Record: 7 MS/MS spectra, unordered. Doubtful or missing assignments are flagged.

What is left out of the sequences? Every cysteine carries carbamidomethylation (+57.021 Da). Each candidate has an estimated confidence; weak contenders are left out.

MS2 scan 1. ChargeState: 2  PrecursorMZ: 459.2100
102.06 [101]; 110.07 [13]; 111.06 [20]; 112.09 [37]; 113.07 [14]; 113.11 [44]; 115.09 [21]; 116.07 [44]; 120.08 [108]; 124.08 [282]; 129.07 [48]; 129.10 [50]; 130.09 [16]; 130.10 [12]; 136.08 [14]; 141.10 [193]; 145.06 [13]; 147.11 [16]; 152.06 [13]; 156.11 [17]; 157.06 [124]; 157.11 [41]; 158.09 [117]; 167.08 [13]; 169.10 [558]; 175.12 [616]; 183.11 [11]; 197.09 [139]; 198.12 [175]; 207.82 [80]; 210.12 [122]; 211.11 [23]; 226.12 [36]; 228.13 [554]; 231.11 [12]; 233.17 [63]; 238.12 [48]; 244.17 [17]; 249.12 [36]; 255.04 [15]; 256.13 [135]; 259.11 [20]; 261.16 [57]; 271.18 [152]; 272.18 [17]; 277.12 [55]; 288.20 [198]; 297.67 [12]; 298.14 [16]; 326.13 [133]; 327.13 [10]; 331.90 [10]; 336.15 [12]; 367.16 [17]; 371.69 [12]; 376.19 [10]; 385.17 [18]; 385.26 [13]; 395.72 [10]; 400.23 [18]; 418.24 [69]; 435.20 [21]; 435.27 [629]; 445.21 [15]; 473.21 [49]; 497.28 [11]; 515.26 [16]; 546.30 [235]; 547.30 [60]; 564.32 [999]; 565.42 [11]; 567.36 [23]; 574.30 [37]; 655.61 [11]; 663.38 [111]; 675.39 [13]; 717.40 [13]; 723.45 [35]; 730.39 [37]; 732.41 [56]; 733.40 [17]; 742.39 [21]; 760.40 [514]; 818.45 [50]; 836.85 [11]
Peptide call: SS[Phospho]VEFLR
Assignment confidence: highly likely
Alternatives: S[Phospho]SVEFLR (less likely)
Chemical formula: C37H61N10O15P | Precursor mass error: -0.1 ppm | Explained intensity: 52% | Bond coverage: 5 of 6
Fragment matches for the leading candidate:
564.32 y4
435.27 y3
175.12 y1
546.30 y4-H2O
288.20 y2
271.18 y2-NH3
256.13 b3-H3PO4
157.06 b2-H3PO4
158.09 y1-NH3
663.38 y5
120.08 immonium F
102.06 immonium E
418.24 y3-NH3
233.17 int(FL-CO)
547.30 y4-H2O M+1
261.16 int(FL)
732.41 y6-H3PO4
277.12 int(EF)
157.11 y1-H2O
112.09 immonium R-NH3
249.12 int(EF-CO)
259.11 int(EF-H2O)
385.17 b4-H3PO4
272.18 y2-NH3 M+1
733.40 y6-H3PO4 M+1
255.04 b2
376.19 int(VEF)

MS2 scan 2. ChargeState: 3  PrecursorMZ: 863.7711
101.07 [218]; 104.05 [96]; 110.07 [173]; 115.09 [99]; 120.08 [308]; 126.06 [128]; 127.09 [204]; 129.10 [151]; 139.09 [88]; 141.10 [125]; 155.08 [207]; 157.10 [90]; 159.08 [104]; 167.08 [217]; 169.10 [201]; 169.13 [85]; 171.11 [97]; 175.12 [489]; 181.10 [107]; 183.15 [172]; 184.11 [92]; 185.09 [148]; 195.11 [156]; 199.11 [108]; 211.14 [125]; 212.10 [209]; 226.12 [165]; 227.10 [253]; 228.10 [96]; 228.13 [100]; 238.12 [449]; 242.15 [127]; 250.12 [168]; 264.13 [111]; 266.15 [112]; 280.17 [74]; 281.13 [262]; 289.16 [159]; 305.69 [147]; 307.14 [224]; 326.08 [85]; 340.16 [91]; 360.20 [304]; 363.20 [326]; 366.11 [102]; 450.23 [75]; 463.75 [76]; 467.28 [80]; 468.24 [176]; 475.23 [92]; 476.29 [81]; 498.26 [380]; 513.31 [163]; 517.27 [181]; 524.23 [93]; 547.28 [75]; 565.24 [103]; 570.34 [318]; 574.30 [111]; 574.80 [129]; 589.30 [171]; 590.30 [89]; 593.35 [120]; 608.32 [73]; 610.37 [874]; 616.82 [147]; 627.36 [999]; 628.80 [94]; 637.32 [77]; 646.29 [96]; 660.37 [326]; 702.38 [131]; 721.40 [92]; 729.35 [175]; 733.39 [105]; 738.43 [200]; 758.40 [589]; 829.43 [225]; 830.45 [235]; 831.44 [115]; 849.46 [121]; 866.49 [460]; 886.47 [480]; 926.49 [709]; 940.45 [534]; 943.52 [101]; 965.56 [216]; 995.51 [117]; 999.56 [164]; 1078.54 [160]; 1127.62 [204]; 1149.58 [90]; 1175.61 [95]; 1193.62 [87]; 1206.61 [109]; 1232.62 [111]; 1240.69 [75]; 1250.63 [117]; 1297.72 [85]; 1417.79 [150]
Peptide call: unidentified

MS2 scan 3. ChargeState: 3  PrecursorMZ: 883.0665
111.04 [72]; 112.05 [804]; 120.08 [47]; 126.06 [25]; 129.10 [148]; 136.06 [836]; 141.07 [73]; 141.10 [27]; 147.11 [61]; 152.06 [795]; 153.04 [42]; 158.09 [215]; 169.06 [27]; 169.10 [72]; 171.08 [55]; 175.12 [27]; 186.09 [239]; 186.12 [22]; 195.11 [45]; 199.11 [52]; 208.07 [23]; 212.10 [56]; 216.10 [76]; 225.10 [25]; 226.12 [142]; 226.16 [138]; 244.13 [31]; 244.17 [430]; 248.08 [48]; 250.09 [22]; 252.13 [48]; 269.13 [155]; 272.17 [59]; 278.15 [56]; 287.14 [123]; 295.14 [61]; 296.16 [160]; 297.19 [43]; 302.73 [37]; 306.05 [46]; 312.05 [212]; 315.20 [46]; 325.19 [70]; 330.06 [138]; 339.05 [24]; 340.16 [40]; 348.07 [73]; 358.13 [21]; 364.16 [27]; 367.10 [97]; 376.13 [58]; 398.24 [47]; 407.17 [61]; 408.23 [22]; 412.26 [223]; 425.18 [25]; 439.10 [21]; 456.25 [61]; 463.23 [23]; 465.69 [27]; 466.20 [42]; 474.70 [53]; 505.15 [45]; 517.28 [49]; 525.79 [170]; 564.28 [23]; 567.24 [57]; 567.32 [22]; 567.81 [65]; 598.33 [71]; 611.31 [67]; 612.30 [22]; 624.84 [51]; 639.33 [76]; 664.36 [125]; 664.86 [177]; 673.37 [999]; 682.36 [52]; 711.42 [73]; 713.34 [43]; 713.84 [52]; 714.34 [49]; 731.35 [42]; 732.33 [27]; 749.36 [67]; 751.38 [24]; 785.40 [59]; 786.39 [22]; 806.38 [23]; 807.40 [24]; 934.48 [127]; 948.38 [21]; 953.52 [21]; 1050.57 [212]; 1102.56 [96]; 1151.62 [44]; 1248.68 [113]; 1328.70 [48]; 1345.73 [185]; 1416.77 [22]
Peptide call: NATS[Phospho]S[Phospho]PQVTNAAPPTPNQGNKPAPK
Assignment confidence: less likely
Alternatives: NATSS[Phospho]PQVT[Phospho]NAAPPTPNQGNKPAPK (less likely); NAT[Phospho]SS[Phospho]PQVTNAAPPTPNQGNKPAPK (less likely); NATS[Phospho]SPQVT[Phospho]NAAPPTPNQGNKPAPK (less likely)
Fragment matches for the leading candidate:
673.37 y13²⁺
244.17 y2
186.09 b2
412.26 y4
158.09 a2
1050.57 y10
1345.73 y13
664.86 y13-NH3²⁺
525.79 y10²⁺
296.16 int(PPT)
269.13 b3-H2O
129.10 y1-H2O
226.16 y2-H2O
664.36 y13-H2O²⁺
287.14 b3
1248.68 y12
639.33 int(PNQGNK)
711.42 y7
325.19 int(PQV)
611.31 int(PQVTNA)
147.11 y1
278.15 int(PPT-H2O)
624.84 y12²⁺
517.28 y10-NH3²⁺
1328.70 y13-NH3
315.20 y3
1151.62 y11
297.19 y3-H2O
340.16 int(PNQ)
169.06 b2-NH3
1416.77 y14
953.52 y9
948.38 b9-H3PO4

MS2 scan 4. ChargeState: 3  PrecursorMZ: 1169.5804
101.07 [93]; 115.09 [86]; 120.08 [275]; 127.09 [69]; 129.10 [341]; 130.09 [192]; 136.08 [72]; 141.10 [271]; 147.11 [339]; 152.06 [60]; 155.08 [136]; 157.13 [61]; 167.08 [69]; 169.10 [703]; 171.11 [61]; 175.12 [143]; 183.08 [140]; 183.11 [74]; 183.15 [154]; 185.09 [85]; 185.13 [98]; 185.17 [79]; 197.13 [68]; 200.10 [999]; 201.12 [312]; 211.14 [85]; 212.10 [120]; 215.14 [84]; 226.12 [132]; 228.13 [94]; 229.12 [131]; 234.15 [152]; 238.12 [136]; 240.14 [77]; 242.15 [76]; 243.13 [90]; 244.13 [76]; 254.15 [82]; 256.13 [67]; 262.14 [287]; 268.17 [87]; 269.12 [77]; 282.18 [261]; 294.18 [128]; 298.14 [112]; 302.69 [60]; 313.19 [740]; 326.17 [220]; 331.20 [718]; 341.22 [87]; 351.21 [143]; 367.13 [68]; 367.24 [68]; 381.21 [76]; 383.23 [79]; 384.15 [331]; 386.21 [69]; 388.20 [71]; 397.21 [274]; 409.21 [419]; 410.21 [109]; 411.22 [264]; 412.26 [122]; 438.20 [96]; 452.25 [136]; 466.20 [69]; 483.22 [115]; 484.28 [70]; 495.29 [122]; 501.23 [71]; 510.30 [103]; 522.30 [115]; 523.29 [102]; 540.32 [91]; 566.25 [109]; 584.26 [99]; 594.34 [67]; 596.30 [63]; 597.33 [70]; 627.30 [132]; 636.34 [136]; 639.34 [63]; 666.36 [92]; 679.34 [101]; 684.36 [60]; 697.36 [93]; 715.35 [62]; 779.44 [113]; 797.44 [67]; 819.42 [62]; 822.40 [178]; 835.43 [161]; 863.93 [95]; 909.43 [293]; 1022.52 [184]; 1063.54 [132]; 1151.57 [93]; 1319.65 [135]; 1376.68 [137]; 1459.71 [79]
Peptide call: unidentified

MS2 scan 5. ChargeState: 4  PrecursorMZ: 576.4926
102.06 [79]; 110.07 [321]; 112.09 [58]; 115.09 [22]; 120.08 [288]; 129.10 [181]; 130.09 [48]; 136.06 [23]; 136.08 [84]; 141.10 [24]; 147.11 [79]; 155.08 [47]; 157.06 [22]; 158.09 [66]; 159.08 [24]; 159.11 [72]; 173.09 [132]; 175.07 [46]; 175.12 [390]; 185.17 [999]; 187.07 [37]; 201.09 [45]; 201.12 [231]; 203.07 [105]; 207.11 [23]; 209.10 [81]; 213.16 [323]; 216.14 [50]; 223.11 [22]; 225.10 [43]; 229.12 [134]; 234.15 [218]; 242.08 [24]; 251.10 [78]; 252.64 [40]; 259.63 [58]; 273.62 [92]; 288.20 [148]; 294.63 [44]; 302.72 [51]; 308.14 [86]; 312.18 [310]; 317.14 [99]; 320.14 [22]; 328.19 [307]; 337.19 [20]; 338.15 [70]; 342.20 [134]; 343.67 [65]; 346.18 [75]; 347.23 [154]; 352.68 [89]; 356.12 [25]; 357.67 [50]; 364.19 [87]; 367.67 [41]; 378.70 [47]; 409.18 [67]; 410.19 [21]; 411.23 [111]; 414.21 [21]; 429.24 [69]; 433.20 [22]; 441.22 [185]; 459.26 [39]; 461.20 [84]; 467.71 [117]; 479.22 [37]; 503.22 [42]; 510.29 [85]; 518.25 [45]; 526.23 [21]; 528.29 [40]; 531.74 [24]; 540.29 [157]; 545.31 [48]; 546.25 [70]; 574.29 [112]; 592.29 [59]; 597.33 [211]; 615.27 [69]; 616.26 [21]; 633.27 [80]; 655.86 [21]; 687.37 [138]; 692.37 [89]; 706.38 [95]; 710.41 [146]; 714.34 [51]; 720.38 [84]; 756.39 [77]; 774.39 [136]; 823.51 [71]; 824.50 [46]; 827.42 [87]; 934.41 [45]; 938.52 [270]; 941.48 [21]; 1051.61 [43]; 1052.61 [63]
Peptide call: AEHAHSVSDAGSDNAS[Phospho]FVEHR
Assignment confidence: highly likely
Alternatives: AEHAHSVSDAGS[Phospho]DNASFVEHR (less likely)
Chemical formula: C91H136N31O38P | Precursor mass error: +0.6 ppm | Explained intensity: 35% | Bond coverage: 14 of 20
Fragment matches for the leading candidate:
175.12 y1
110.07 immonium H
312.18 y2
120.08 immonium F
441.22 y3
540.29 y4
687.37 y5
173.09 a2
467.71 b9²⁺
317.14 b6²⁺
273.62 b5²⁺
827.42 y7-H3PO4
308.14 b6-H2O²⁺
633.27 b6
102.06 immonium E
756.39 y6-H3PO4
546.25 b5
338.15 b3
615.27 b6-H2O
409.18 b4
158.09 y1-NH3
112.09 immonium R-NH3
714.34 b7-H2O
357.67 b7-H2O²⁺
378.70 y6-H3PO4²⁺
934.41 b9
518.25 a5
201.09 b2
503.22 b10²⁺
531.74 b11²⁺
320.14 b3-H2O
433.20 int(HAHS)
410.19 b8²⁺
414.21 y7-H3PO4²⁺

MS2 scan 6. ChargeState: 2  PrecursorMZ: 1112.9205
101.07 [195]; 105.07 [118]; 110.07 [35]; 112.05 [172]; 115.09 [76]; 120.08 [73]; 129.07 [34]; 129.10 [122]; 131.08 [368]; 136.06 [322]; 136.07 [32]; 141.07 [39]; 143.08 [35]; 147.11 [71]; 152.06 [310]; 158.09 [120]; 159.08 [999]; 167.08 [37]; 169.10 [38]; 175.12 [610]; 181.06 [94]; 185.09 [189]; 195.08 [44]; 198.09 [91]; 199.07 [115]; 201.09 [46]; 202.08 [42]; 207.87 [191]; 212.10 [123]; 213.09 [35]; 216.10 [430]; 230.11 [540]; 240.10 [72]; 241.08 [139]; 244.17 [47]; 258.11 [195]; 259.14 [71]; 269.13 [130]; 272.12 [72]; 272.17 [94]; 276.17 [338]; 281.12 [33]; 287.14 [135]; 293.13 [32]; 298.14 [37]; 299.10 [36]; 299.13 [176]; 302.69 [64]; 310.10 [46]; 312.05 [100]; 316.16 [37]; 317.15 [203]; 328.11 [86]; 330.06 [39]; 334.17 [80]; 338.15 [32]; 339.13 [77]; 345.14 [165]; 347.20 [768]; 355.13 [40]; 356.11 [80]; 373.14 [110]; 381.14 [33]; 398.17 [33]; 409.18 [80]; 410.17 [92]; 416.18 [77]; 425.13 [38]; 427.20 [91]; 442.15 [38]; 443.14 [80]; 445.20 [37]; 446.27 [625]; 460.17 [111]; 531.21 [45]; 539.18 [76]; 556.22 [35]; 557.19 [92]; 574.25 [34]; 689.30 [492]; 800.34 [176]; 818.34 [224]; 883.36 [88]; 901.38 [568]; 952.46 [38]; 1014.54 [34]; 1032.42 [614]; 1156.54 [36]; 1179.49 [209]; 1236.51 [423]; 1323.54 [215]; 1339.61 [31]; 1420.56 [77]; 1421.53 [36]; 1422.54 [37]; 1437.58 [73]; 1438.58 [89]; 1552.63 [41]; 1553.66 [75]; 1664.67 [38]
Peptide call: no peptide assigned

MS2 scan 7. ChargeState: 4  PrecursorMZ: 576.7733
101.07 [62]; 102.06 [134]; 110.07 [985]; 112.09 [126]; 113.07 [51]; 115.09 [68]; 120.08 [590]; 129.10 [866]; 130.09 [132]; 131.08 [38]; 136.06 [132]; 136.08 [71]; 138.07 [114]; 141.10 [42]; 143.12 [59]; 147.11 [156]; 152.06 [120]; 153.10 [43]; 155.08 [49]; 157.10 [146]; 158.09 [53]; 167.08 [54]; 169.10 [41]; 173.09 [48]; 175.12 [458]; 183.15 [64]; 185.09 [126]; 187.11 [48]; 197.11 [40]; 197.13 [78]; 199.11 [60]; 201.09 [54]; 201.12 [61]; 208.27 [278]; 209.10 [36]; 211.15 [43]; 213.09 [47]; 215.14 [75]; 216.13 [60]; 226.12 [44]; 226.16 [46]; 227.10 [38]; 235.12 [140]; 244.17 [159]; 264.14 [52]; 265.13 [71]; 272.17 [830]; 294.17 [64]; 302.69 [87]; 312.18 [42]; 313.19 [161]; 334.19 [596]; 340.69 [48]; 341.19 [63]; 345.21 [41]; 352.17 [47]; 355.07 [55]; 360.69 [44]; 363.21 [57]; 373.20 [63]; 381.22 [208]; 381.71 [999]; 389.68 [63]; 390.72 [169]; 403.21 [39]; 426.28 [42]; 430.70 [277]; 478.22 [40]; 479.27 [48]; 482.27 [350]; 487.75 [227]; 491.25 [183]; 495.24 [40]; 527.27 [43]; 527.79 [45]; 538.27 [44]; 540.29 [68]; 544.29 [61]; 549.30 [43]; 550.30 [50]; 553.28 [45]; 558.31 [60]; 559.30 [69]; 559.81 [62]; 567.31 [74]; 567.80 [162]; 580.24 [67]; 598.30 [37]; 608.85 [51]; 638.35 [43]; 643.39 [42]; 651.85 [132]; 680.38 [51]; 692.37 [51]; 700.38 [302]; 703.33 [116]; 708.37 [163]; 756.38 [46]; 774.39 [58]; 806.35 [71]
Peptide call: not identified

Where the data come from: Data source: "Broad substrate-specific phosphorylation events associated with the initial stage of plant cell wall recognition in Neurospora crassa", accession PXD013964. The sample under study is from Neurospora crassa. The spectra were recorded on Q Exactive.